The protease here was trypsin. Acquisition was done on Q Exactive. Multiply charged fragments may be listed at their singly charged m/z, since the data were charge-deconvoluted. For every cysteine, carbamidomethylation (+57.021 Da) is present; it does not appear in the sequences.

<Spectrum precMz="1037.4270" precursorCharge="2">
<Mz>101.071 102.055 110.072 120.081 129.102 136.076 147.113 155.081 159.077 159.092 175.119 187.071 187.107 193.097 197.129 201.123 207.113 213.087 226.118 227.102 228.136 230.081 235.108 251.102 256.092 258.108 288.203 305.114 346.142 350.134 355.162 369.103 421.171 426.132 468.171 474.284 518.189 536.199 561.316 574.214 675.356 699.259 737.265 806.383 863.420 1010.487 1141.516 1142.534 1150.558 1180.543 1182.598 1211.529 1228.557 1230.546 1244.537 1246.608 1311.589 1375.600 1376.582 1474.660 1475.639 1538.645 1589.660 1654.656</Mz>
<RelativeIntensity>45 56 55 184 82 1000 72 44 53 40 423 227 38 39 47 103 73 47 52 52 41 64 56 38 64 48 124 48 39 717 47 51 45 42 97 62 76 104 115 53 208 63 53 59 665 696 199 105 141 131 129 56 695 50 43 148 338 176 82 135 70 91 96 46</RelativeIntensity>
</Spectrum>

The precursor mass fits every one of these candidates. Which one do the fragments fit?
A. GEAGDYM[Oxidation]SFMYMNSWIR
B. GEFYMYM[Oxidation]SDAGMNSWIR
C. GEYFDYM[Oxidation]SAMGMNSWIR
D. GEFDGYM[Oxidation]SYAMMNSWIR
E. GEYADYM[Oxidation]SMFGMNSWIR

Choice E (GEYADYM[Oxidation]SMFGMNSWIR). Matched fragment ions of the b and y series: 8 for A, 8 for B, 9 for C, 7 for D and 16 for E.

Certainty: confident
Peak identities:
imm E 102.055
imm F 120.081
imm Y 136.076
a2 159.077
imm W 159.092
y1 175.119
b2 187.071
internal-YA-CO 207.113
internal-YA 235.108
y2 288.203
b3 350.134
b4 421.171
internal-DYM[Oxidation] 426.132
y3 474.284
b5-H2O 518.189
b5 536.199
y4 561.316
y5 675.356
b6 699.259
y7 863.420
y8 1010.487
y9 1141.516
y10-NH3 1211.529
y10 1228.557
y11-CH4SO 1311.589
y11 1375.600
y12-CH4SO 1474.660
y12 1538.645